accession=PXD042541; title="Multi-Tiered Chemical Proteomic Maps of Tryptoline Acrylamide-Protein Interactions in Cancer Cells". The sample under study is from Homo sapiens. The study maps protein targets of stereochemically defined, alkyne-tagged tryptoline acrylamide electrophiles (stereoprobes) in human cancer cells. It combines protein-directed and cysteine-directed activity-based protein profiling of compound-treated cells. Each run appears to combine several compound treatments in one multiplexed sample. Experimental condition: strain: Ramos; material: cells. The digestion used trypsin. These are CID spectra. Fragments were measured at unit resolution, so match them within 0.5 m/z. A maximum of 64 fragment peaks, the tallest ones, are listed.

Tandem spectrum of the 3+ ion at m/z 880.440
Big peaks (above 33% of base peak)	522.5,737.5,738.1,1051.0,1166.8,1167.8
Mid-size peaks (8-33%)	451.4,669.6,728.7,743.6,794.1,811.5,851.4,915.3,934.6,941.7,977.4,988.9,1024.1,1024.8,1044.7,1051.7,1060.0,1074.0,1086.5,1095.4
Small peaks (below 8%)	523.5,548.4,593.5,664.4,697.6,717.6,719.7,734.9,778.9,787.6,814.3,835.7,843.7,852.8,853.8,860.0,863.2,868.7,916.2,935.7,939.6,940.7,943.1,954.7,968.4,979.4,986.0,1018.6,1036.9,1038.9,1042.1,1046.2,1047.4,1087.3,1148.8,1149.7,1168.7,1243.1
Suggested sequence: DSGSFVAFQNIPGSELM(ox)SSFAK(tmtpro) [low] or DSGSFVAFQNIP(ox)GSELMSSFAK(tmtpro) [low]
The doubt is over which residue is modified.
Protein's organism: Homo sapiens
Peak annotations (first sequence): 451.4 is y1; 522.5 is y2; 523.5 is y2+i; 593.5 is b6; 664.4 is b7; 669.6 is y3; 728.7 is y11-H2O^2; 737.5 is y11^2; 794.1 is y12^2; 811.5 is b8; 843.7 is y5; 851.4 is y13^2; 915.3 is y14^2; 939.6 is b9; 940.7 is b9+i; 988.9 is y15^2; 1024.1 is y16^2; 1051.0 is b20-H2O^2; 1074.0 is y17^2; 1095.4 is b21^2; 1166.8 is b11; 1167.8 is b11+i